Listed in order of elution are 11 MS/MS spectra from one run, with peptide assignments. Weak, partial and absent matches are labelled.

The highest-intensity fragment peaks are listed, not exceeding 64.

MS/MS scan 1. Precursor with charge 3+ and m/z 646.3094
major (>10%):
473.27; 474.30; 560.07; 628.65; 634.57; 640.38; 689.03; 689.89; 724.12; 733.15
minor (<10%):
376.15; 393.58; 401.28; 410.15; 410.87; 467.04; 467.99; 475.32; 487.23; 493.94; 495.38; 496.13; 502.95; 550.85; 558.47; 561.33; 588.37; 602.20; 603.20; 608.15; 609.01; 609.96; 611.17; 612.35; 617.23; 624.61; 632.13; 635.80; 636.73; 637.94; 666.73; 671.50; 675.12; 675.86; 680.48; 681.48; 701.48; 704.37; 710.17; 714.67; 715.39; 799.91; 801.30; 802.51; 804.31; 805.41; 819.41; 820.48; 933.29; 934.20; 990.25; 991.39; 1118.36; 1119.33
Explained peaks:
376.15: y(1) +K[TMT6plex]
473.27: y(2) +P
819.41: y(6)
410.15: y(6)²⁺
804.31: b(6)
933.29: b(7) +E
990.25: b(8) +G
1118.36: b(9) +Q
689.03: b(12)²⁺ +N[Deamidated]GS
733.15: b(13)²⁺ +S
801.30: y(6)-H2O
608.15: b(10)-H2O²⁺
680.48: b(12)-H2O²⁺
724.12: b(13)-H2O²⁺
640.38: precursor-H2O³⁺
805.41: b(6) 13C
820.48: y(6) 13C
991.39: b(8) 13C
1119.33: b(9) 13C
Assignment: [TMT6plex]-GDDASEEGQN[Deamidated]GSSPK[TMT6plex] (confidence 0.98)
Protein: Alpha-adducin (Add1, Q9QYC0); Neutral mass: 1935.906 Da

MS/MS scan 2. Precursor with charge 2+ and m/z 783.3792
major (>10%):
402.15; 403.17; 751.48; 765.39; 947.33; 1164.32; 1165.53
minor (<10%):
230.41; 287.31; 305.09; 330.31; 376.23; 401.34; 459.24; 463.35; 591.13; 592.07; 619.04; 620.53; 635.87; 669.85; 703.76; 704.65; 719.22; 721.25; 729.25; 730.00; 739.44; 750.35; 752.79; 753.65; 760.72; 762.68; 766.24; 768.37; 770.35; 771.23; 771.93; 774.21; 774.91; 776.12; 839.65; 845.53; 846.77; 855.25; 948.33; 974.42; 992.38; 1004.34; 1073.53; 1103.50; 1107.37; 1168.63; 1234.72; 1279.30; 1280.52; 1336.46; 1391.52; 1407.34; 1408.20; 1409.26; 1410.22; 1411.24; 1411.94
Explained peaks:
376.23: y(1) +K[TMT6plex]
463.35: y(2) +S
592.07: y(3) +E
721.25: y(4) +E
947.33: y(6) +PE
1107.37: y(7) +C[Carbamidomethyl]
1164.32: y(8) +G
1279.30: y(9) +N[Deamidated]
402.15: b(2) +[TMT6plex]-GN[Deamidated]
459.24: b(3) +G
619.04: b(4) +C[Carbamidomethyl]
974.42: b(7) +PEE
1103.50: b(8) +E
591.13: a(4)
774.21: precursor-H2O²⁺
403.17: b(2) 13C
948.33: y(6) 13C
Assignment: [TMT6plex]-GN[Deamidated]GC[Carbamidomethyl]PEEESK[TMT6plex] (confidence 0.95)
Neutral mass: 1564.744 Da

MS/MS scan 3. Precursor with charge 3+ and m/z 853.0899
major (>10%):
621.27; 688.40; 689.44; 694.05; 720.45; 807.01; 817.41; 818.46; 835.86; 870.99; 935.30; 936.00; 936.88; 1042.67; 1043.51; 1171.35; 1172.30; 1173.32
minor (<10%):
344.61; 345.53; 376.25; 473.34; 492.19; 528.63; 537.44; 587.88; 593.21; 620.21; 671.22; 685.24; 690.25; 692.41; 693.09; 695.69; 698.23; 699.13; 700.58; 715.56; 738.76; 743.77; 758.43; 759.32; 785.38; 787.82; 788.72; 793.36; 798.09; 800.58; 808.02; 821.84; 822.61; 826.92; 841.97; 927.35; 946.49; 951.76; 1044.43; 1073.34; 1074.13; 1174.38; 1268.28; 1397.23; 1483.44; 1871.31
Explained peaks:
376.25: y(1) +K[TMT6plex]
688.40: y(4) +PSQ
344.61: y(4)²⁺
817.41: y(5) +E
537.44: y(7)²⁺ +QQ
694.05: y(10)²⁺ +PSQ[Deamidated]
758.43: y(11)²⁺ +E
785.38: b(5)
1171.35: b(8) +QEE
807.01: b(12)²⁺
870.99: b(13)²⁺ +Q
935.30: b(14)²⁺ +E
685.24: y(10)-NH3²⁺ or y(10)-H2O²⁺
927.35: y(6)-H2O or b(14)-NH3²⁺
1042.67: b(7) or y(16)²⁺
818.46: y(5) 13C
Assignment: [TMT6plex]-DQPSQQEEPSQ[Deamidated]QQEPSQK[TMT6plex] (confidence 0.55); else [TMT6plex]-DQPSQQEEPSQQQ[Deamidated]EPSQK[TMT6plex] (confidence 0.15); else [TMT6plex]-DQPSQQEEPSQQ[Deamidated]QEPSQK[TMT6plex] (confidence 0.15); else [TMT6plex]-DQPSQQ[Deamidated]EEPSQQQEPSQK[TMT6plex] (confidence 0.05)
Protein: Zinc finger and SCAN domain containing 18 (Zscan18, E9PUD6); Neutral mass: 2556.248 Da

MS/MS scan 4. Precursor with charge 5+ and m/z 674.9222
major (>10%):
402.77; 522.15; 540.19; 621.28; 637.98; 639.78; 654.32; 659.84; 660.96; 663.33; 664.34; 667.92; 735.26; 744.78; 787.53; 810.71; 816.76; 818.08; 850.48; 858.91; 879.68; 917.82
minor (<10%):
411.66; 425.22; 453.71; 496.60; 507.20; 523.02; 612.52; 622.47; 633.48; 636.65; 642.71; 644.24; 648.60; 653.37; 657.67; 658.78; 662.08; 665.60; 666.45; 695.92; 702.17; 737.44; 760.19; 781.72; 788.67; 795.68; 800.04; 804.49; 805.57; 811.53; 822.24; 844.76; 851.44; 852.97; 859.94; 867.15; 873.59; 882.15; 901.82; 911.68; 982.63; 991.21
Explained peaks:
425.22: y(3) +LHR
540.19: y(4) +D
787.53: y(19)³⁺
522.15: b(2) +[TMT6plex]-EY
621.28: b(3) +V
735.26: b(4) +N
822.24: b(5) +S
804.49: b(12)²⁺
858.91: b(20)³⁺
523.02: b(2) 13C
622.47: b(3) 13C
Assignment: [TMT6plex]-EYVNSTSEESHDEDEIRPVQQQDLHR picked at isotope +1 (confidence 0.80)
Neutral mass: 3369.575 Da (M+1 peak)

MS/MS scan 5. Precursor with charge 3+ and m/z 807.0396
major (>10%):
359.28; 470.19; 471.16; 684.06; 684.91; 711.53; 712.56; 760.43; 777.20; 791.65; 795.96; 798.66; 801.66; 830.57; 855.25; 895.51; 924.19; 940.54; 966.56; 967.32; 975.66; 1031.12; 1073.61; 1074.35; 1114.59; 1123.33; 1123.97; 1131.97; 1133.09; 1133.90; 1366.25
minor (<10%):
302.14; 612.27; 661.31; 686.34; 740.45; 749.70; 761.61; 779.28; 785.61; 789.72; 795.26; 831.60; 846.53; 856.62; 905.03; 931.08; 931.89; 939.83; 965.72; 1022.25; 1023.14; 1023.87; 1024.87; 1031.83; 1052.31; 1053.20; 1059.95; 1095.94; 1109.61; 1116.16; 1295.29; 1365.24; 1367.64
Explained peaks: nothing assigned
Assignment: none found
Neutral mass: 2418.097 Da

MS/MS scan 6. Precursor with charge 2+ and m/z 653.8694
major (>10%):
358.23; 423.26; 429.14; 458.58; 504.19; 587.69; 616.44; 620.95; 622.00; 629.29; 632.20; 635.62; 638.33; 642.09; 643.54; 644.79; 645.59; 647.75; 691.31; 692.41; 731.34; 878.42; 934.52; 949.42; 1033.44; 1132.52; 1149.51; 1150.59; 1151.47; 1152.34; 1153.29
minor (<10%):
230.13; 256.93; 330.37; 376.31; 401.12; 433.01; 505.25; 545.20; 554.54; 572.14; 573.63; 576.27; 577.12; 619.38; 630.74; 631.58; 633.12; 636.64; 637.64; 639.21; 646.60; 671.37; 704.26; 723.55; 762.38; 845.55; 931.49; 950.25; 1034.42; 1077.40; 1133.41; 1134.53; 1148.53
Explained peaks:
545.20: y(5)
616.44: y(6) +A
731.34: y(7) +N[Deamidated]
878.42: y(8) +F
949.42: y(9) +A
358.23: b(1) +[TMT6plex]-Q
429.14: b(2) +A
576.27: b(3) +F
691.31: b(4) +N[Deamidated]
762.38: b(5) +A
934.52: b(7) +TA
1033.44: b(8) +V
1132.52: b(9) +V
931.49: y(9)-H2O
845.55: b(6)-H2O
330.37: a(1)
401.12: a(2)
644.79: precursor-H2O²⁺
692.41: b(4) 13C
950.25: y(9) 13C
1034.42: b(8) 13C
1133.41: b(9) 13C
Assignment: [TMT6plex]-QAFN[Deamidated]ATAVVR (confidence 0.99)
Neutral mass: 1305.724 Da

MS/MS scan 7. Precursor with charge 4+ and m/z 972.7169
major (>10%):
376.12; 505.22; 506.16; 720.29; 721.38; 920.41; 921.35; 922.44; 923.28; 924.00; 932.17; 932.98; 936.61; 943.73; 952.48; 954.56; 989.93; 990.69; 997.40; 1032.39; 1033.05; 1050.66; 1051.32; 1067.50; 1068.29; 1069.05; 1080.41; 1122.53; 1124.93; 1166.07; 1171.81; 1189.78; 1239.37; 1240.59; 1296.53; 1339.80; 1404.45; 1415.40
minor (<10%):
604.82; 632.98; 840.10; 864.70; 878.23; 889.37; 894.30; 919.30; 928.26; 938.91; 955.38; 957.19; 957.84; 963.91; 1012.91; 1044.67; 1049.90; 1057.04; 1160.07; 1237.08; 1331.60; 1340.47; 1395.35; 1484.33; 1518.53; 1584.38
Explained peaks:
376.12: y(1) +K[TMT6plex]
505.22: y(2) +E
720.29: y(4) +SQ
920.41: y(6) +SI
1080.41: y(7) +C[Carbamidomethyl]
604.82: y(8)²⁺ +Q
889.37: b(15)²⁺
938.91: b(16)²⁺ +V
1032.39: b(18)²⁺ +DA
1067.50: b(19)²⁺ +A
1124.93: b(20)²⁺ +D
1189.78: b(21)²⁺ +E
1239.37: b(22)²⁺ +V
1296.53: b(23)²⁺ +D
1340.47: b(24)²⁺ +S
1404.45: b(25)²⁺ +Q
1484.33: b(26)²⁺ +C[Carbamidomethyl]
1584.38: b(28)²⁺ +SI
1518.53: b(27)-H2O²⁺
997.40: y(16)-NH3²⁺ or y(16)-H2O²⁺
721.38: y(4) 13C
921.35: y(6) 13C
Assignment: [TMT6plex]-DSANAGVVQESQPQHVDAADEVDSQC[Carbamidomethyl]SISQEK[TMT6plex] picked at isotope +1 (confidence 0.90)
Protein: Serine/threonine-protein kinase Nek4 (Nek4, Q9Z1J2); Neutral mass: 3886.838 Da (M+1 peak)

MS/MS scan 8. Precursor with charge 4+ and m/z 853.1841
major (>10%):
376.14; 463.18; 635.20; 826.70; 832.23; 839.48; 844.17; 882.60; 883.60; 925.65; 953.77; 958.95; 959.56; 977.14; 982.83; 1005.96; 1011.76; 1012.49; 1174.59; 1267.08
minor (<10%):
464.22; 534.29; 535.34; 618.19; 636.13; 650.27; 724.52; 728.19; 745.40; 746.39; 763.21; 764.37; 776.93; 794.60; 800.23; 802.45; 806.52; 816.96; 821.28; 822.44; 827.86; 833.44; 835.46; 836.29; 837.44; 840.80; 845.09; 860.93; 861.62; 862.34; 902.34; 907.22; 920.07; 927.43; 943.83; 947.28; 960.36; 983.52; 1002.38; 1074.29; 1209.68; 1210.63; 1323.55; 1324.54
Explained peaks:
376.14: y(1) +K[TMT6plex]
463.18: y(2) +S
534.29: y(3) +A
635.20: y(4) +T
763.21: y(5) +Q
1174.59: y(9)
835.46: y(14)²⁺
776.93: b(13)²⁺
1267.08: b(23)²⁺
1323.55: b(24)²⁺ +L
745.40: y(5)-H2O
728.19: b(5)-H2O
464.22: y(2) 13C
636.13: y(4) 13C
Assignment: [TMT6plex]-NLDSSPETSSSMSSVPHSSSIANLQTASK[TMT6plex] picked at isotope +2 (confidence 0.90)
Protein: DmX-like protein 2 (Dmxl2, Q8BPN8); Neutral mass: 3408.707 Da (M+2 peak)

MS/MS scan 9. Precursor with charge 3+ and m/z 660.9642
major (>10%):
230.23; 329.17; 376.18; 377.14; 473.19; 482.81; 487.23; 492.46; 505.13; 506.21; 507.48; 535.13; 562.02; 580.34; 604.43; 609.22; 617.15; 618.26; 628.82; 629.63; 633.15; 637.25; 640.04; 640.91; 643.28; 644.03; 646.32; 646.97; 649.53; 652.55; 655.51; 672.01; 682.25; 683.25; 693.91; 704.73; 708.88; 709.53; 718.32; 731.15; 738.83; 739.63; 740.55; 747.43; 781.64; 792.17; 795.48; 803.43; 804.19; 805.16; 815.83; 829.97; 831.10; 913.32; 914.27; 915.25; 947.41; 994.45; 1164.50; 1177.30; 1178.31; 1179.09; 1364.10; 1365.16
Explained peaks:
376.18: y(1) +K[TMT6plex]
505.13: y(2) +E
618.26: y(3) +L
747.43: y(4) +E
804.19: y(5) +G
535.13: y(7)²⁺ +TY
913.32: b(7)
507.48: b(8)²⁺ +T
1177.30: b(9) +Y
682.25: b(11)²⁺ +GE
738.83: b(12)²⁺ +L
803.43: b(13)²⁺ +E
487.23: y(2)-H2O
377.14: y(1) 13C
506.21: y(2) 13C
805.16: y(5) 13C
Assignment: C[Carbamidomethyl]DYMDEVTYGELEK[TMT6plex] (confidence 0.90)
Neutral mass: 1979.871 Da

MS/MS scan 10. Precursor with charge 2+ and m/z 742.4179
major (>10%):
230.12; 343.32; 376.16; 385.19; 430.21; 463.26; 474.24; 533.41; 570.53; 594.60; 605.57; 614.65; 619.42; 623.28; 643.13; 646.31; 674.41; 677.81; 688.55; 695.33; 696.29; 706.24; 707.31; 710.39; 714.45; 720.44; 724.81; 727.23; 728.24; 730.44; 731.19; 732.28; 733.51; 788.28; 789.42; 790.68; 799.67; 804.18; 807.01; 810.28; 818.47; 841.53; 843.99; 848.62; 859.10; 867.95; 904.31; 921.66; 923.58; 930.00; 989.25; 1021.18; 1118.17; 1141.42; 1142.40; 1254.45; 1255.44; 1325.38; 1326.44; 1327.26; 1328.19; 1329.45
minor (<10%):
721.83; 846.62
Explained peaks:
376.16: y(1) +K[TMT6plex]
463.26: y(2) +S
695.33: y(4) +TM
810.28: y(5) +N[Deamidated]
923.58: y(6) +I
1141.42: y(8) +SM
343.32: b(1) +[TMT6plex]-L
430.21: b(2) +S
674.41: b(4) +MI
789.42: b(5) +N[Deamidated]
533.41: a(3)
733.51: precursor-H2O²⁺
696.29: y(4) 13C
1142.40: y(8) 13C
Assignment: [TMT6plex]-LSMIN[Deamidated]TMSK[TMT6plex] (confidence 0.99)
Neutral mass: 1482.821 Da

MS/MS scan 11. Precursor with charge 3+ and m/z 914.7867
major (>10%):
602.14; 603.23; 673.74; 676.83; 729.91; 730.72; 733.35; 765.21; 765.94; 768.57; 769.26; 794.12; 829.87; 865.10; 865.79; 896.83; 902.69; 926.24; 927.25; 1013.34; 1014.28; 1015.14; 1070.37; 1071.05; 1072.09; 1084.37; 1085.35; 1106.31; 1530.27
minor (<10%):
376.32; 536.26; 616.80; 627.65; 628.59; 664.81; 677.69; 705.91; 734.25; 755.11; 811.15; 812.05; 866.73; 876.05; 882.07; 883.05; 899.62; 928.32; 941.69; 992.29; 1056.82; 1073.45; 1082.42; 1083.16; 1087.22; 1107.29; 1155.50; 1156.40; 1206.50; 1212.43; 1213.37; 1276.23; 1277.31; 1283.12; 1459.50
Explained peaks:
376.32: y(1) +K[TMT6plex]
536.26: y(2) +C[Carbamidomethyl]
811.15: y(4) +C[Carbamidomethyl]D
926.24: y(5) +D
1013.34: y(6) +S
1084.37: y(7) +A
1155.50: y(8) +A
1212.43: y(9) +G
673.74: b(10)²⁺
729.91: b(11)²⁺ +L
765.21: b(12)²⁺ +A
794.12: b(13)²⁺ +G
829.87: b(14)²⁺ +A
865.10: b(15)²⁺ +A
883.05: y(14)-H2O²⁺
899.62: b(16)-H2O²⁺
812.05: y(4) 13C
1014.28: y(6) 13C
1085.35: y(7) 13C
Assignment: [TMT6plex]-QVTTNGEIC[Carbamidomethyl]LLAGAASDC[Carbamidomethyl]DC[Carbamidomethyl]K[TMT6plex] picked at isotope +1 (confidence 0.95); else [TMT6plex]-QVTTN[Deamidated]GEIC[Carbamidomethyl]LLAGAASDC[Carbamidomethyl]DC[Carbamidomethyl]K[TMT6plex] (confidence 0.05)
Neutral mass: 2741.338 Da (M+1 peak)

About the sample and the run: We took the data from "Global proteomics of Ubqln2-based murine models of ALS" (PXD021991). Species in the dataset: Homo sapiens and Mus musculus. Conditions of this sample: material: hippocampus; tmt channels: Ubqln2 knockout and wild type littermates mixed; method: TMT10-plex SPS-MS3, Orbitrap Fusion; fraction: 4. Enzyme used for proteolysis: trypsin. Note that fragmentation was by CID. MS2 resolution: low (0.5 m/z tolerance).